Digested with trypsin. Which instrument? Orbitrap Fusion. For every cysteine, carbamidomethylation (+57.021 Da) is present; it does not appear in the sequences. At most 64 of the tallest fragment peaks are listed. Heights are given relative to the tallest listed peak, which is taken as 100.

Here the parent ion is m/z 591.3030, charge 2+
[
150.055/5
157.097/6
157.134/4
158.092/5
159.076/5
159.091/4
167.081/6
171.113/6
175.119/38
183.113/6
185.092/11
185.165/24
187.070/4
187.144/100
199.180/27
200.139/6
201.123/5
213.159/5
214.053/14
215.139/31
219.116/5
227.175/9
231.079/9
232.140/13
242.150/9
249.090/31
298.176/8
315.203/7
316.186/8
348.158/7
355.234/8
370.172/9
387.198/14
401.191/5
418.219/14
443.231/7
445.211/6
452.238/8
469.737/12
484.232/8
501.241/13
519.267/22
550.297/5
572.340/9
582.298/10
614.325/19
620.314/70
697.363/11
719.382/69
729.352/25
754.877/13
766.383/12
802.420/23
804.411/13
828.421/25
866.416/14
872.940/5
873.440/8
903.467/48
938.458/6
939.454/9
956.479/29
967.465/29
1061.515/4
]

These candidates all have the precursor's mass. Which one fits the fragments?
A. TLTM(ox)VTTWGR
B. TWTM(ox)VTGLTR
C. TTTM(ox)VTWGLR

Pick A, TLTM(ox)VTTWGR.

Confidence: very high
Ions assigned: 158.092: y1-NH3 | 159.091: imm. W | 175.119: y1 | 183.113: VT-H2O internal | 187.144: a2 | 201.123: VT internal | 215.139: b2 | 231.079: TM(ox)-H2O internal | 232.140: y2 | 249.090: TM(ox) internal | 298.176: b3-H2O | 316.186: b3 | 348.158: TM(ox)V internal | 401.191: y3-NH3 | 418.219: y3 | 445.211: b4-H2O | 452.238: y8-CH4SO²⁺ | 484.232: y8²⁺ | 519.267: y4 | 582.298: parent-H2O²⁺ | 620.314: y5 | 719.382: y6 | 802.420: y7-CH4SO | 866.416: y7 | 903.467: y8-CH4SO | 967.465: y8